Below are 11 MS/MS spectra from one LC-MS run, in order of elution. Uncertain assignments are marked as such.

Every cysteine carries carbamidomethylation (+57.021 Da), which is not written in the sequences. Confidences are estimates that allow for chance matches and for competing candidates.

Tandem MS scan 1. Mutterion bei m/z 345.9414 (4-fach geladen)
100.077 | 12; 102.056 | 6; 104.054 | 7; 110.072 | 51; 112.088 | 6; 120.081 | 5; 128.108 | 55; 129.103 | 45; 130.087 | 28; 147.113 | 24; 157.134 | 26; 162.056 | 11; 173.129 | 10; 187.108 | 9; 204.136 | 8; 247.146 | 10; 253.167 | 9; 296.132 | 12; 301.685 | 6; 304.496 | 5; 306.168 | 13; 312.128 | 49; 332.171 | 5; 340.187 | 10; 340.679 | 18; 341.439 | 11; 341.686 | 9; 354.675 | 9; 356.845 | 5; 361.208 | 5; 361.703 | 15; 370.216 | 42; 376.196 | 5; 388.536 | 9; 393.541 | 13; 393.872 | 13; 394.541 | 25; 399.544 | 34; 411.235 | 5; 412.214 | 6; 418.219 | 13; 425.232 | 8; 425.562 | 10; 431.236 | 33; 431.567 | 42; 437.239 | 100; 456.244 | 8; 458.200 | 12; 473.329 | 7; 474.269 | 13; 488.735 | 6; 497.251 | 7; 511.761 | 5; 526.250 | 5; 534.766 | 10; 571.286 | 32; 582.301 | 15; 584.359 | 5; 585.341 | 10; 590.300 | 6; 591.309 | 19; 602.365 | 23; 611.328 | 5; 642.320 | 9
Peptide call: ALREGDHERLGK
Estimated confidence: confident
Close rivals: none close
Interpreted peaks:
ion	m/z
y1 +K	147.113
y2 +G	204.136
y5 +ERL	602.365
y5++	301.685
y6++ +H	370.216
y6+++	247.146
y8++ +GD	456.244
y8+++	304.496
y10+++ +RE	399.544
y11+++ +L	437.239
b6	642.320
b11+++	412.214
y1-H2O	129.103
y1-NH3	130.087
y2-NH3	187.108
y5-H2O	584.359
y5-NH3	585.341
y6-H2O++	361.208
y6-NH3++	361.703
y9-H2O++	511.761
y10-NH3++	590.300
a2	157.134
precursor-H2O++++	341.439
precursor-NH3++++	341.686
int. REGD	458.200
immonium E	102.056
immonium H	110.072
immonium R-NH3	112.088

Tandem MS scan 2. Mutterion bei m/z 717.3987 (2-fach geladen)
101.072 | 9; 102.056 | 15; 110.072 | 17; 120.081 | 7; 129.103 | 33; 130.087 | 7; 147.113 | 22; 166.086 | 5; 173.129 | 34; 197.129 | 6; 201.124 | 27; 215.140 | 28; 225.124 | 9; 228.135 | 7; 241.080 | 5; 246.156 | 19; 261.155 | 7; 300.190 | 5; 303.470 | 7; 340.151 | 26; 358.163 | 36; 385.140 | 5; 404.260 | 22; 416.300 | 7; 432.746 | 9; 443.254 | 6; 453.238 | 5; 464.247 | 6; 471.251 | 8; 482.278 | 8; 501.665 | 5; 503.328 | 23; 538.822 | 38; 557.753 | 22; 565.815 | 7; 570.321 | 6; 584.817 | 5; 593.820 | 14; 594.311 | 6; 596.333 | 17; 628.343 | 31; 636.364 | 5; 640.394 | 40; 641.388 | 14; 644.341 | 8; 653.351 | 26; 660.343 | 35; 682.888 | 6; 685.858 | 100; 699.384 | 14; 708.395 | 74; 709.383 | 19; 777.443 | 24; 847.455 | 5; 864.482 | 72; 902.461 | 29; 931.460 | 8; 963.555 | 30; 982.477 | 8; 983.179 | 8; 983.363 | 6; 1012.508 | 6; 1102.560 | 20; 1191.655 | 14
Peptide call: ELDLVSHHVRTK
Estimated confidence: confident
Close rivals: none close
Interpreted peaks:
ion	m/z
y1 +K	147.113
y3 +RT	404.260
y4 +V	503.328
y5 +H	640.394
y6 +H	777.443
y7 +S	864.482
y7++	432.746
y8 +V	963.555
y8++	482.278
y9++ +L	538.822
y10 +D	1191.655
y10++	596.333
b3 +ELD	358.163
b4 +L	471.251
b5 +V	570.321
b8 +SHH	931.460
b10++ +VR	593.820
b11++ +T	644.341
y1-H2O	129.103
y1-NH3	130.087
y7-NH3	847.455
b2-H2O	225.124
b3-H2O	340.151
b4-H2O	453.238
b9-H2O	1012.508
b10-H2O++	584.817
a1	102.056
a2	215.140
precursor-H2O++	708.395
int. LVS	300.190
immonium H	110.072

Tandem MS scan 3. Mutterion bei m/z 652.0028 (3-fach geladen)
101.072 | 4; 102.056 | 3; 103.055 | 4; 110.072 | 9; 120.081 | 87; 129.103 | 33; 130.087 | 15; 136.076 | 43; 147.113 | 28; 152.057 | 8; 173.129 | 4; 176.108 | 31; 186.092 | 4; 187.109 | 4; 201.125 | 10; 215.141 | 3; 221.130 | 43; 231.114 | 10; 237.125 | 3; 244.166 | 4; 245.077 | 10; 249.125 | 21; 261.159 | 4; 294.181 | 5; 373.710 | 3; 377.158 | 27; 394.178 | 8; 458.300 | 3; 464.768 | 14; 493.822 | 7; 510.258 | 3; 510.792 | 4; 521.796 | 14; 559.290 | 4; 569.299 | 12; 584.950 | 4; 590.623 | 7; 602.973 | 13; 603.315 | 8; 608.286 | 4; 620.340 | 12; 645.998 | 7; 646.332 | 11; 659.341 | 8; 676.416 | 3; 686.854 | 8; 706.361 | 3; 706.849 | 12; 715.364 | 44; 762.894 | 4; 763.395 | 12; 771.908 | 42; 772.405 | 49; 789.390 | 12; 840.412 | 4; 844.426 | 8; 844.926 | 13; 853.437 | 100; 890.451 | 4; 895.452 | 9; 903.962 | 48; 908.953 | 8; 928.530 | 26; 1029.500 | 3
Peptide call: FTYLGSQDRARPPSGSSK
Estimated confidence: probable
Close rivals: none close
Interpreted peaks:
ion	m/z
y1 +K	147.113
y7	659.341
y10++ +RAR	521.796
y13++ +SQD	686.854
y14++ +G	715.364
y15++ +L	771.908
y16++ +Y	853.437
y16+++	569.299
y17++ +T	903.962
b2 +FT	249.125
y1-H2O	129.103
y1-NH3	130.087
y14-H2O++	706.361
y14-NH3++	706.849
y15-H2O++	762.894
y15-NH3++	763.395
y16-H2O++	844.426
y16-NH3++	844.926
b2-H2O	231.114
b3-H2O	394.178
b17-H2O++	895.452
a2	221.130
precursor-H2O+++	645.998
precursor-NH3+++	646.332
immonium Q	101.072
immonium F	120.081
immonium Y	136.076
y15++ M+1	772.405

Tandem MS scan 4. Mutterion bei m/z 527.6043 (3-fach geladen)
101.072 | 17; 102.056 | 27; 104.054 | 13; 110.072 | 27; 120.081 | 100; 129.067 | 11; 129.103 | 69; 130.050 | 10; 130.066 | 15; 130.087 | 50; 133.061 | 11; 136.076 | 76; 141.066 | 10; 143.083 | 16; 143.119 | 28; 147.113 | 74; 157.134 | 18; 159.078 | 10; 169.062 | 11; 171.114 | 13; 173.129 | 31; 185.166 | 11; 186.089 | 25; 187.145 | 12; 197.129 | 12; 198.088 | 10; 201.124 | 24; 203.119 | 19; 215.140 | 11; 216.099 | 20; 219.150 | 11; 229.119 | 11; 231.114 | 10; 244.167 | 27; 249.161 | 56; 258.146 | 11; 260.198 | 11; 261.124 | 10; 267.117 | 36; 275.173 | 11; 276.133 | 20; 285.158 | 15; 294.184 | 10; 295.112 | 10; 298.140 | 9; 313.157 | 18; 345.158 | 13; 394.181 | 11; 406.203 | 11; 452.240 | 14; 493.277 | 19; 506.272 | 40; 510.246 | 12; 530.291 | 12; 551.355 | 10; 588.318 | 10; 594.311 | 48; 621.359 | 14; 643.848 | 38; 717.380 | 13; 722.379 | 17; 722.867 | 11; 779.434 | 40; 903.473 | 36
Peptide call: M[+15.9949]FVGQVPRTWSEK
Estimated confidence: probable
Close rivals: none close
Interpreted peaks:
ion	m/z
y1 +K	147.113
y7	903.473
y7++	452.240
y10++ +GQV	594.311
y11++ +V	643.848
y12++ +F	717.380
b2 +M[+15.9949]F	295.112
b3 +V	394.181
y1-H2O	129.103
y1-NH3	130.087
y2-H2O	258.146
y2-NH3++	130.066
b2-CH4SO	231.114
a2	267.117
precursor-CH4SO+++	506.272
int. VGQ	285.158
immonium Q	101.072
immonium E	102.056
immonium M	104.054
immonium F	120.081

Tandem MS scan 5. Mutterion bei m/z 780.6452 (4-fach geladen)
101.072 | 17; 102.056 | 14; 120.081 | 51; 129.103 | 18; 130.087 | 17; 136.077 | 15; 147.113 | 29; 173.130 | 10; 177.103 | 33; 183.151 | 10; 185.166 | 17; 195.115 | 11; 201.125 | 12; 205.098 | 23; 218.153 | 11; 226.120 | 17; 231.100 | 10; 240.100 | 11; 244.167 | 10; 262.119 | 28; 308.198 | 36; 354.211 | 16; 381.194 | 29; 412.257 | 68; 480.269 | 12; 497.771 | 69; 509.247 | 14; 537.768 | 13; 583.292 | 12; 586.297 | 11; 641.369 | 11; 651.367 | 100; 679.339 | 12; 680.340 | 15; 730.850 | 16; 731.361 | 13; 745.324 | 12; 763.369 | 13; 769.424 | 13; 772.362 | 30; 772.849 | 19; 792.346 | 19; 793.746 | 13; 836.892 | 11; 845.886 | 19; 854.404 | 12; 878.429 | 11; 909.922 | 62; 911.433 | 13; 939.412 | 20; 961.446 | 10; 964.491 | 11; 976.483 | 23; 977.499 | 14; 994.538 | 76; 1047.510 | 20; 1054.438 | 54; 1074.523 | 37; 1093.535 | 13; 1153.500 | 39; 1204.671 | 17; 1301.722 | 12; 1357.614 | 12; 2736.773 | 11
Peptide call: FM[+15.9949]HPRFELPMGTTEQPPLPQQTQPPAK
Estimated confidence: confident
Close rivals: none close
Interpreted peaks:
ion	m/z
y1 +K	147.113
y2 +A	218.153
y4 +PP	412.257
y6 +TQ	641.369
y7 +Q	769.424
y9 +PQ	994.538
y9++	497.771
y11 +PL	1204.671
y12 +P	1301.722
y12++	651.367
b7	961.446
b8 +L	1074.523
b8++	537.768
b9++ +P	586.297
b12++ +MGT	730.850
b14++ +TE	845.886
b15++ +Q	909.922
y1-H2O	129.103
y1-NH3	130.087
y2-NH3	201.125
y9-NH3	977.499
b13-H2O++	772.362
b13-NH3++	772.849
b14-H2O++	836.892
int. PP	195.115
int. QP	226.120
int. TE	231.100
int. PPL	308.198
int. PQQTQP	680.340
immonium Q	101.072
immonium E	102.056
immonium F	120.081

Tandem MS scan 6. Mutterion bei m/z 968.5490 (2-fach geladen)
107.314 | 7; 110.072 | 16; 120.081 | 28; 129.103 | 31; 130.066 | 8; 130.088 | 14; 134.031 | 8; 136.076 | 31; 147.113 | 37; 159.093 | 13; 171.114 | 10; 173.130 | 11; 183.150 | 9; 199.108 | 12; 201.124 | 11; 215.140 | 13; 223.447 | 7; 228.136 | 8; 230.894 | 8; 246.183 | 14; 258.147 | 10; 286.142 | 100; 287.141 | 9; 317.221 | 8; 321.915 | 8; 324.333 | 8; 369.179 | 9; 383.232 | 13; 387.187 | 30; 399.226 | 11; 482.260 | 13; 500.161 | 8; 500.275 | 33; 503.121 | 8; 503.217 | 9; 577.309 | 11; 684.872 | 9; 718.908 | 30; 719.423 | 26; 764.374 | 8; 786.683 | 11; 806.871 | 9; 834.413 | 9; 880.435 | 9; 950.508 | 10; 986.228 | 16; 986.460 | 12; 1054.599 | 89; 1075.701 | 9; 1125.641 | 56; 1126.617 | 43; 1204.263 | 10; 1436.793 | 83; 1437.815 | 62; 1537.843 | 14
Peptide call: DGLITPTIAPN[+0.9840]GAQVLQVK
Estimated confidence: possible
Close rivals: DGLITPTIAPNGAQVLQ[+0.9840]VK (unlikely); DGLITPTIAPNGAQ[+0.9840]VLQVK (unlikely)
Too few site-determining ions to place the modification firmly.
Interpreted peaks, assuming the first:
ion	m/z
y1 +K	147.113
y2 +V	246.183
y10	1054.599
y11 +A	1125.641
y14++ +PTI	718.908
b3 +DGL	286.142
b4 +I	399.226
b5 +T	500.275
y1-H2O	129.103
y1-NH3	130.088
b5-H2O	482.260
a3	258.147
int. GL	171.114
int. TP	199.108
int. IT	215.140
int. QV	228.136
int. PTIA	383.232

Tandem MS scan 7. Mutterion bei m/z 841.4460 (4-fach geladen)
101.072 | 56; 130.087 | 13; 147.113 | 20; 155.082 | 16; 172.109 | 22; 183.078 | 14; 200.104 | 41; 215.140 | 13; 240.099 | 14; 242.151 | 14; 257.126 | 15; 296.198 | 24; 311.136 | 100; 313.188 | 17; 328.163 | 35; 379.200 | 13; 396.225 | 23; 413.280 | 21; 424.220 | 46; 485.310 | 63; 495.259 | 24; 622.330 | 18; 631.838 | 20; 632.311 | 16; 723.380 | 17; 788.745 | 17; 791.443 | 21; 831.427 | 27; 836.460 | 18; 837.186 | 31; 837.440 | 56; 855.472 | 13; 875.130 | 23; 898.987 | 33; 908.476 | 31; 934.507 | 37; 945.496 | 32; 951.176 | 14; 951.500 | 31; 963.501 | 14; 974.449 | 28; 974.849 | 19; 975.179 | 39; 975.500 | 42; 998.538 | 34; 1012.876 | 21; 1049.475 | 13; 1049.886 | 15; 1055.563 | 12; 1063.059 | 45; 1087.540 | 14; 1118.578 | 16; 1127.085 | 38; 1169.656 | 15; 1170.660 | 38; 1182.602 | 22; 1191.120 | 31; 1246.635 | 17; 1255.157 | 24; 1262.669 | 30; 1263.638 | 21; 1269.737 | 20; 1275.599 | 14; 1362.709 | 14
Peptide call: QAQLAQTLQQQEQASQGLRHQVEQLSSSLK
Estimated confidence: confident
Close rivals: none close
Interpreted peaks:
ion	m/z
y1 +K	147.113
y14++	791.443
y15++ +Q	855.472
y16++ +S	898.987
y17++ +A	934.507
y18++ +Q	998.538
y19++ +E	1063.059
y20++ +Q	1127.085
y21++ +Q	1191.120
y22++ +Q	1255.157
y24+++ +TL	908.476
y26+++ +AQ	974.849
b2 +QA	200.104
b3 +Q	328.163
y1-NH3	130.087
y20-NH3++	1118.578
y21-NH3++	1182.602
y22-NH3++	1246.635
b2-NH3	183.078
b3-NH3	311.136
b4-NH3	424.220
b5-NH3	495.259
b6-H2O	622.330
b7-H2O	723.380
b8-H2O	836.460
a1	101.072
a2	172.109
precursor-NH3++++	837.186
int. TL	215.140
int. QL	242.151
int. QQ	257.126
int. AQL	313.188
precursor-NH3++++ M+1	837.440
y26+++ M+1	975.179

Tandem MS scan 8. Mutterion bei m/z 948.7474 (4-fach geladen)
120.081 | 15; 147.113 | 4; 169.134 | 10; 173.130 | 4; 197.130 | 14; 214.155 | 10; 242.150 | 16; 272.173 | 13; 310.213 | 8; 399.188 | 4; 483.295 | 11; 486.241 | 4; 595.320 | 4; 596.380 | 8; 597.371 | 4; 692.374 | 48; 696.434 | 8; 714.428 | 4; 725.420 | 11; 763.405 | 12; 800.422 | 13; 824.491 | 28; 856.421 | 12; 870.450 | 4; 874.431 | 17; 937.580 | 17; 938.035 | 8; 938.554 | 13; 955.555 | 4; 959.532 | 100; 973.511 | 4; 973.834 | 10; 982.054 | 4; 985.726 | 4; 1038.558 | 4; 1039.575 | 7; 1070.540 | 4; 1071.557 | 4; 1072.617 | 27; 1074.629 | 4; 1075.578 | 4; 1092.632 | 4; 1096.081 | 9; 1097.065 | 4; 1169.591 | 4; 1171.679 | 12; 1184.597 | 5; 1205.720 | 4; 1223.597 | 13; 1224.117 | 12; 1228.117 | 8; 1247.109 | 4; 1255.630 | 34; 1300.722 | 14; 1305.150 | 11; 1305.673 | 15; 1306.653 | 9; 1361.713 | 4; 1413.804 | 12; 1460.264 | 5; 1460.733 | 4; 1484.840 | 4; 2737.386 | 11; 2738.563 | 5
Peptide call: QLSPTEAFPVLVGDM[+15.9949]DNSGSLNAQVIHQLGPGLRSK
Estimated confidence: probable
Close rivals: none close
Interpreted peaks:
ion	m/z
y1 +K	147.113
y7	714.428
y9 +QL	955.555
y10 +H	1092.632
y11 +I	1205.720
y18++	938.035
y20++ +NS	1038.558
y21++ +D	1096.081
y22++ +M[+15.9949]	1169.591
y24++ +GD	1255.630
y25++ +V	1305.150
y25+++	870.450
y26++ +L	1361.713
y28+++ +PV	973.511
b2 +QL	242.150
b8	874.431
b10 +PV	1070.540
y9-NH3	938.554
y10-H2O	1074.629
y24-NH3++	1247.109
b8-H2O	856.421
a2	214.155
int. PVL	310.213
int. PTEA	399.188
immonium F	120.081

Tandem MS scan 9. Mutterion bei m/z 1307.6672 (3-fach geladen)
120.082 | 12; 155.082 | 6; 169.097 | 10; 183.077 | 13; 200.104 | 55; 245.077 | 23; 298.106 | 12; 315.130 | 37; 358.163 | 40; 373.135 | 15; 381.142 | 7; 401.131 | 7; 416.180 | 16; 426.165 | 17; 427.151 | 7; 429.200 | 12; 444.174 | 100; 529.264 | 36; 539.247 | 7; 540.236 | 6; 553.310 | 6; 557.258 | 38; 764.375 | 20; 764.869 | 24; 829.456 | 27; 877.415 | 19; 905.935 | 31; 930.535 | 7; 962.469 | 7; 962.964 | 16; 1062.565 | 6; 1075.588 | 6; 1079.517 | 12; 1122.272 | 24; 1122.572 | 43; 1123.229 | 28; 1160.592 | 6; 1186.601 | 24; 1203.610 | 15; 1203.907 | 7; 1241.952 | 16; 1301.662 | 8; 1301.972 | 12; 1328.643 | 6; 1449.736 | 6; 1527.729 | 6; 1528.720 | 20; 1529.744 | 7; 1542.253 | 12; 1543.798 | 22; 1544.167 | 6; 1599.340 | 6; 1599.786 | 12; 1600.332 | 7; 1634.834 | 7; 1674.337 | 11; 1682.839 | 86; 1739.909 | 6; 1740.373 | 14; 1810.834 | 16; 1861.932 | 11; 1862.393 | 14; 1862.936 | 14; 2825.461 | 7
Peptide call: AQDEIPALSVSRPQTGLSFLGPEPEDLEDLYSRYK
Estimated confidence: probable
Close rivals: none close
Interpreted peaks:
ion	m/z
y4	553.310
y6 +LY	829.456
y9 +LED	1186.601
y10 +D	1301.662
y12 +PE	1527.729
y12++	764.375
y14++ +PE	877.415
y15 +G	1810.834
y15++	905.935
y16++ +L	962.469
y18++ +SF	1079.517
y27++	1542.253
y30++ +PAL	1682.839
b2 +AQ	200.104
b3 +D	315.130
b4 +E	444.174
b5 +I	557.258
y30-NH3++	1674.337
b2-NH3	183.077
b3-NH3	298.106
b4-H2O	426.165
b4-NH3	427.151
b5-H2O	539.247
b5-NH3	540.236
a4	416.180
a5	529.264
precursor-NH3+++	1301.972
int. GP	155.082
int. PA	169.097
int. DE	245.077
int. DEI	358.163
int. QDE	373.135
immonium F	120.082
y16++ M+1	962.964

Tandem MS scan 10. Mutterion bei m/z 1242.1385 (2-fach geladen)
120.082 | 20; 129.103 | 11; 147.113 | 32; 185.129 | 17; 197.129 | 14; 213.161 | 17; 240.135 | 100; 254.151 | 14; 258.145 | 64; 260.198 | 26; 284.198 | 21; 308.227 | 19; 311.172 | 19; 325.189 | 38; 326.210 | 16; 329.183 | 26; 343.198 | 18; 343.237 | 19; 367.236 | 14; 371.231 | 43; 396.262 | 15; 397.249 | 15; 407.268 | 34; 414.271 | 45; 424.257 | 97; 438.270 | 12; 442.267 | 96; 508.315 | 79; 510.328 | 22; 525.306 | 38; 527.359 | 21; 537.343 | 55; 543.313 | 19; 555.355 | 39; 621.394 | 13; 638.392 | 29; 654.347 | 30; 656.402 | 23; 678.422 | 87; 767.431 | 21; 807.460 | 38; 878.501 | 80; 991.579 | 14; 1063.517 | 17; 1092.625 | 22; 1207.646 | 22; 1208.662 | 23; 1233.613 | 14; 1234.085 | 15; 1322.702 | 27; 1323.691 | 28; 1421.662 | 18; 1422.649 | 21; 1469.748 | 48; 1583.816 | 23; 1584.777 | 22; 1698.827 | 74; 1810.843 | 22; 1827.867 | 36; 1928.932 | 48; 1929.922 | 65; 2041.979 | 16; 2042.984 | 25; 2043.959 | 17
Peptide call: GTVLALTENN[+0.9840]FDDTIAEGITFIK
Estimated confidence: probable
Close rivals: GTVLALTEN[+0.9840]NFDDTIAEGITFIK (unlikely)
Too few site-determining ions to place the modification firmly.
Interpreted peaks, assuming the first:
ion	m/z
y1 +K	147.113
y2 +I	260.198
y3 +F	407.268
y4 +T	508.315
y5 +I	621.394
y6 +G	678.422
y7 +E	807.460
y8 +A	878.501
y9 +I	991.579
y10 +T	1092.625
y11 +D	1207.646
y12 +D	1322.702
y13 +F	1469.748
y14 +N[+0.9840]	1584.777
y15 +N	1698.827
y16 +E	1827.867
y17 +T	1928.932
y18 +L	2041.979
b3 +GTV	258.145
b4 +L	371.231
b5 +A	442.267
b6 +L	555.355
b7 +T	656.402
y1-H2O	129.103
y16-NH3	1810.843
b3-H2O	240.135
b5-H2O	424.257
b6-H2O	537.343
b7-H2O	638.392
b8-H2O	767.431
a4	343.237
a5	414.271
a6	527.359
precursor-NH3++	1233.613
int. LA	185.129
int. VL	213.161
int. VLA	284.198
immonium F	120.082
y17 M+1	1929.922
y18 M+1	2042.984

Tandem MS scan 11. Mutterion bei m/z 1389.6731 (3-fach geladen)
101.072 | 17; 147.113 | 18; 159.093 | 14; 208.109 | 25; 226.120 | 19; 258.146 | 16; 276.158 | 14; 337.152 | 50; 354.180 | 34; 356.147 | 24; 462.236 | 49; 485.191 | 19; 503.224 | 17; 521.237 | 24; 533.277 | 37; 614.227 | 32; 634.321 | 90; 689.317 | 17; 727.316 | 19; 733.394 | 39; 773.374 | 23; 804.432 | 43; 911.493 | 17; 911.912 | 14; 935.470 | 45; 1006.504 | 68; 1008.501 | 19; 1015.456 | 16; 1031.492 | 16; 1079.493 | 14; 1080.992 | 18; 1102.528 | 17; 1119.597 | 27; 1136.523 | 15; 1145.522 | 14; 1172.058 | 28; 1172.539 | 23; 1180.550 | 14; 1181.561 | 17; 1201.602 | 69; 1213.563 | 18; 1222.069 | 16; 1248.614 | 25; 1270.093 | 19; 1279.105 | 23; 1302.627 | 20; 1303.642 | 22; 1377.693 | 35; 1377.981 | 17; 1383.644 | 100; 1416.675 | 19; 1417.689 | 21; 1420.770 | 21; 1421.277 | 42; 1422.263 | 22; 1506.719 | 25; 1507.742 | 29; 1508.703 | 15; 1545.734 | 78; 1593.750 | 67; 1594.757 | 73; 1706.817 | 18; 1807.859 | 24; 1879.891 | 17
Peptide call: QPQPSPAEGRAVTNEPEEEELATLSEEEIAMAVTAWEK
Estimated confidence: probable
Close rivals: none close
Interpreted peaks:
ion	m/z
y1 +K	147.113
y2 +E	276.158
y3 +W	462.236
y4 +A	533.277
y5 +T	634.321
y6 +V	733.394
y7 +A	804.432
y8 +M	935.470
y9 +A	1006.504
y10 +I	1119.597
y11 +E	1248.614
y12 +E	1377.693
y13 +E	1506.719
y14 +S	1593.750
y15 +L	1706.817
y16 +T	1807.859
b2 +QP	226.120
b3 +Q	354.180
b22++	1180.550
y2-H2O	258.146
y21-NH3++	1181.561
b2-H2O	208.109
b3-NH3	337.152
b5-NH3	521.237
b7-NH3	689.317
b10-NH3	1031.492
b11-NH3	1102.528
b12-NH3	1201.602
b13-NH3	1302.627
b14-NH3	1416.675
b15-NH3	1545.734
b15-NH3++	773.374
b19-NH3++	1015.456
b20-H2O++	1079.493
b21-NH3++	1136.523
b22-NH3++	1172.058
b23-H2O++	1222.069
b24-NH3++	1279.105
a1	101.072
precursor-H2O+++	1383.644
int. EPE	356.147
int. EPEE	485.191
int. PEEEEL	727.316
immonium W	159.093
b13-NH3 M+1	1303.642
b14-NH3 M+1	1417.689
y14 M+1	1594.757

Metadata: Source species: Homo sapiens. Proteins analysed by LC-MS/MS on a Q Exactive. For digestion, trypsin was used. For these spectra the fragmentation method was HCD.